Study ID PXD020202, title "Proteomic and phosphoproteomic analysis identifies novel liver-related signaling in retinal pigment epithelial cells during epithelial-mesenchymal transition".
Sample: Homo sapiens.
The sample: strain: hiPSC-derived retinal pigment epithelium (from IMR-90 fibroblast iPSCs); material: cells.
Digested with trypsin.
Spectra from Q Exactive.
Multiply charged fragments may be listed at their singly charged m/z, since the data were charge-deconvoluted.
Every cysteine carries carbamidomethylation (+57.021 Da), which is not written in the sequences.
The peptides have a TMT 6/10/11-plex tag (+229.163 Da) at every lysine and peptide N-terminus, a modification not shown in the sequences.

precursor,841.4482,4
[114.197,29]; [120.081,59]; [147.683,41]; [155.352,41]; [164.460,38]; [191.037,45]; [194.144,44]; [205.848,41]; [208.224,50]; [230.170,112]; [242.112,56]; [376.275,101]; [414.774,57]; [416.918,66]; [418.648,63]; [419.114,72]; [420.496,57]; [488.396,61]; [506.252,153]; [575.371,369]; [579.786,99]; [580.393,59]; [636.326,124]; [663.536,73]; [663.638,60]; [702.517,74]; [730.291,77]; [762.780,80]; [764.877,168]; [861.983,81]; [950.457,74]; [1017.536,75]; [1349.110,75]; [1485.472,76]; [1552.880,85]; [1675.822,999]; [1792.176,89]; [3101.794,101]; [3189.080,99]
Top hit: TLEEGHDFIQEFPGSPAFAALTSIAQK, 90%
PTMs: only the fixed ones
Precursor error: +1.1 ppm
Share of listed intensity explained: 56%
Bonds covered: 7 of 26
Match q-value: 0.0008
Protein match: Cytosolic Fe-S cluster assembly factor NUBP2 (NUBP2, Q9Y5Y2)
Organism: Homo sapiens
Identified fragments: 120.081: F immonium, 230.170: whole tag, 242.112: PGS internal, 376.275: y1, 506.252: b7^2+, 575.371: y3, 579.786: b8^2+, 636.326: b9^2+, 764.877: b11^2+, 950.457: b15-17^2+, 1675.822: b12